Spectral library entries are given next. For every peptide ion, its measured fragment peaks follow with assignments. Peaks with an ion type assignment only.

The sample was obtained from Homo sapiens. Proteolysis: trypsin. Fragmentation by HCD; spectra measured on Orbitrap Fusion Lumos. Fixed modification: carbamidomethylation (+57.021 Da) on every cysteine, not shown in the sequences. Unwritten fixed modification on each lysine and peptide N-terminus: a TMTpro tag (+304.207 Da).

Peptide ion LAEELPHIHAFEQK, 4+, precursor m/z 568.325
110.071 14 imm. H
120.081 39 imm. F
209.103 5 internal-HA
235.118 29 internal-PH
251.150 6 internal-HI
281.679 8 y2-NH3 2+
305.214 16 tag ion
348.202 10 internal-LPH
418.299 28 b1
448.924 9 b9 3+
451.320 78 y1
472.604 5 b10 3+
485.261 9 internal-PHIH
489.335 32 b2
532.297 7 y6 2+
547.812 29 b7 2+
556.298 9 internal-PHIHA
562.352 23 y2-NH3
579.378 34 y2
588.838 6 y7 2+
604.354 13 b8 2+
618.378 51 b3
657.367 10 y8 2+
672.883 37 b9 2+
690.410 7 y3-H2O
697.384 6 y9-NH3 2+
703.368 5 internal-PHIHAF
705.894 26 y9 2+
719.426 10 a4
747.421 100 b4
762.435 5 y10 2+
781.934 9 b11 2+
846.457 7 b12 2+
855.489 16 y4
860.505 38 b5
926.527 14 y5
1063.584 16 y6
1094.613 6 b7
1207.698 5 b8
Confidence: high, 99%

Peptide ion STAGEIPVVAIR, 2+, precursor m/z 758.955
175.119 54 y1
305.214 59 tag ion
364.252 16 a1
392.247 65 b1
493.295 16 b2
637.402 17 y6-NH3
654.430 37 y6
749.951 25 parent-H2O 2+
750.396 75 b5
767.513 49 y7
863.480 100 b6
953.579 33 y9
1024.615 35 y10
1059.600 15 b8
1125.661 44 y11
Confidence: high, 99%

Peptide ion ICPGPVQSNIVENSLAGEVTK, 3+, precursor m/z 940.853
202.082 12 internal-SN
229.118 7 internal-VE
305.214 12 tag ion
312.130 7 internal-QSN-H2O
313.114 13 internal-ENS-H2O
315.166 13 internal-VQS
325.187 7 internal-PVQ
330.141 7 internal-QSN
331.124 9 internal-ENS
390.303 10 a1
418.298 58 b1
451.320 65 y1
479.261 11 internal-PGPVQ
552.368 100 y2
578.329 87 b2
651.436 52 y3
732.404 48 b4
780.478 17 y4
837.500 94 y5
900.529 12 a6
908.537 54 y6
928.525 72 b6
1021.621 14 y7
1056.583 25 b7
1057.586 31 b7 isotope
1143.616 7 b8
1144.616 8 b8 isotope
1222.696 9 y9
1257.659 19 b9
1258.660 27 b9 isotope
1352.742 9 b10-H2O
1370.744 22 b10
1371.745 31 b10 isotope
1469.810 18 b11
1470.812 22 b11 isotope
Confidence: high, 99%

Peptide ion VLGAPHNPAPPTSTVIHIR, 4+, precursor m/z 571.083
110.071 13 imm. H
175.119 14 y1
207.124 8 internal-PH-CO
212.103 5 internal-NP
213.134 8 y3 2+
235.119 8 internal-PH
251.150 7 internal-IH
252.109 3 internal-HN
269.677 6 y4 2+
278.150 8 internal-PPT-H2O
283.140 4 internal-NPA
288.203 10 y2
296.160 8 internal-PPT
305.214 4 tag ion
349.162 8 internal-PHN
404.283 13 b1
408.235 5 y3-NH3
425.262 27 y3
440.273 22 b6 2+
497.294 100 b7 2+
512.301 6 y9 2+
517.252 5 internal-PHNPA
517.367 6 b2
538.346 52 y4
545.821 19 b8 2+
551.822 6 y10-H2O 2+
560.827 29 y10 2+
572.825 9 b9-NH3 2+
574.389 16 b3
581.339 88 b9 2+
617.431 7 a4
637.414 22 y5
645.426 54 b4
719.911 4 b12-H2O 2+
720.411 4 b12-H2O 2+ isotope
738.462 17 y6
825.494 30 y7
879.537 6 b6
926.542 18 y8
993.580 7 b7
1005.582 5 y9-H2O
1023.594 24 y9
1120.646 12 y10
1161.669 14 b9
Confidence: high, 99%